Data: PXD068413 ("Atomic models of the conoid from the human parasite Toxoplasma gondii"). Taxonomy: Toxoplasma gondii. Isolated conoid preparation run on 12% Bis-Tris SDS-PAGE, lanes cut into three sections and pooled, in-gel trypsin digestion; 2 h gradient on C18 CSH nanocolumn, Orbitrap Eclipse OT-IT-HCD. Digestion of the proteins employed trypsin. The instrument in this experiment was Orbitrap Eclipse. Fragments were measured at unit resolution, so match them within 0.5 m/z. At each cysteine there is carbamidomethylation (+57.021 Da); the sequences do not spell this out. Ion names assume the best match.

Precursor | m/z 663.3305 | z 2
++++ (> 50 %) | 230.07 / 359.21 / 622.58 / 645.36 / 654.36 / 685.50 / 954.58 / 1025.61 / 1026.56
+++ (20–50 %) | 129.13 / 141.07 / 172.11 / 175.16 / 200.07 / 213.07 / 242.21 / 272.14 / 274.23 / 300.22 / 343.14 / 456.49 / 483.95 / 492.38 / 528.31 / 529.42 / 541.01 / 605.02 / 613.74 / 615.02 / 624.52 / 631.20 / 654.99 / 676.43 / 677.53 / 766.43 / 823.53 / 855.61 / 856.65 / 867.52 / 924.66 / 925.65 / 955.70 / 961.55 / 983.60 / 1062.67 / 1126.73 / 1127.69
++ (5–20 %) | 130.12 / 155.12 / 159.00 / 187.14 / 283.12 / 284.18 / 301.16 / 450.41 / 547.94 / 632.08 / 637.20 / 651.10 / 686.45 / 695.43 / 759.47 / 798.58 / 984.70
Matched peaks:
y1: 175.16
y3: 359.21
y5: 529.42
y6: 676.43
y7: 823.53
y8: 924.66
y9: 1025.61
y10: 1126.73
b2: 200.07
b3-NH3: 284.18
a2: 172.11
parent-H2O++: 654.36
y8 isotope: 925.65
y9 isotope: 1026.56
y10 isotope: 1127.69
Leading candidate: QATTTM(ox)FGLPSR, 50% / QATTTM(ox)FGIPSR, 50%
The I/L forms fit the peaks equally well.